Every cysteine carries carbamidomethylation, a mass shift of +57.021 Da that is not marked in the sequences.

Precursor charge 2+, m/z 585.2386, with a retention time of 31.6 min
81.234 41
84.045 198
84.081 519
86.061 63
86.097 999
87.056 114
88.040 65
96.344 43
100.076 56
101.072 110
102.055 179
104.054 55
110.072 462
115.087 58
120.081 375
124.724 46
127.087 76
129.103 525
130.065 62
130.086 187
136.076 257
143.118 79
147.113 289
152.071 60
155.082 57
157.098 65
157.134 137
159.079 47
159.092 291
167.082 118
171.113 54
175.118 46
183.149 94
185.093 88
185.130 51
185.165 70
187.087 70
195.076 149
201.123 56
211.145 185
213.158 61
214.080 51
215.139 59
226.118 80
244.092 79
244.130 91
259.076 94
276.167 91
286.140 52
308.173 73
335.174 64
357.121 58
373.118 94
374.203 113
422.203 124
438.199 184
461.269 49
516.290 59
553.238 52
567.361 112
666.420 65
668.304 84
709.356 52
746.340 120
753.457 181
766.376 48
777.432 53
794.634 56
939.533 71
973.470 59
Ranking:
* (pyro)-QM(ox)NEM(ox)VSGMK, 0.85
Molecular formula: C45H76N12O18S3
Explained intensity: 32%
Backbone bonds with an ion: 6 of 9
Source protein: Metallo-beta-lactamase domain protein (ANACAC_01512, B0MD69)
Position in protein: 354-363
Order not fixed by the main ion series: Q1-M2, M5-V6, G8-M9
Interpreted peaks: 147.113 is y1; 335.174 is y3; 422.203 is y4; 668.304 is y6; 259.076 is b2; 373.118 is b3; 129.103 is y1-H2O; 130.086 is y1-NH3; 195.076 is b2-CH4SO; 84.045 is a1; 553.238 is prec-CH4SO 2+; 84.081 is imm(K-NH3); 87.056 is imm(N); 101.072 is imm(Q); 102.055 is imm(E); 104.054 is imm(M)

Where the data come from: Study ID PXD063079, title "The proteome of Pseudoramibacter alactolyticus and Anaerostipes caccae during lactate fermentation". Organisms in this study: Anaerostipes caccae and Pseudoramibacter alactolyticus. The sample: material: cells; time: mid-exponential phase. The proteins had been digested by trypsin. Fragmentation by HCD; spectra measured on Q Exactive.